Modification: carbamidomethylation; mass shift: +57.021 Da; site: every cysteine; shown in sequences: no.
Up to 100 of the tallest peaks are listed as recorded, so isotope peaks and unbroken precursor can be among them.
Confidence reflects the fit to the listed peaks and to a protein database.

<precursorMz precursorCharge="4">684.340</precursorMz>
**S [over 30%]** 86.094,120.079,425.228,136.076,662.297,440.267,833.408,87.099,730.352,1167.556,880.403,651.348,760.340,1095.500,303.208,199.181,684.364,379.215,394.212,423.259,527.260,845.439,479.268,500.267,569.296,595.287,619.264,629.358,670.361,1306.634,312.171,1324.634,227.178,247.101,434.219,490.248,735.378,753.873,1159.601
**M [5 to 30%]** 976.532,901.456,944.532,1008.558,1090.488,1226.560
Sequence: LLESLGYSLYASLGTADFYTEHGVK, probability 90%
PTMs: none; Cleavages seen: 9 of 24; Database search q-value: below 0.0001; Protein's organism: Homo sapiens; Precursor neutral mass: 2733.331 Da; Residues whose order the peaks leave open: E3-L9, Y10-L13, G14-A16, D17-F18, G23-K25
What each peak is: 86.094 (imm(L/I)), 120.079 (imm(F)), 136.076 (imm(Y)), 440.267 (y4), 833.408 (y7), 1095.500 (y9), 303.208 (y3), 199.181 (a2), 845.439 (b8-H2O), 569.296 (y5), 670.361 (y6), 1306.634 (y12-H2O), 1324.634 (y12), 227.178 (b2), 753.873 (y14-H2O^2), 976.532 (b9)

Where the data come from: Source species: Homo sapiens. Protease for the digest: trypsin. MS/MS acquired on TripleTOF 5600.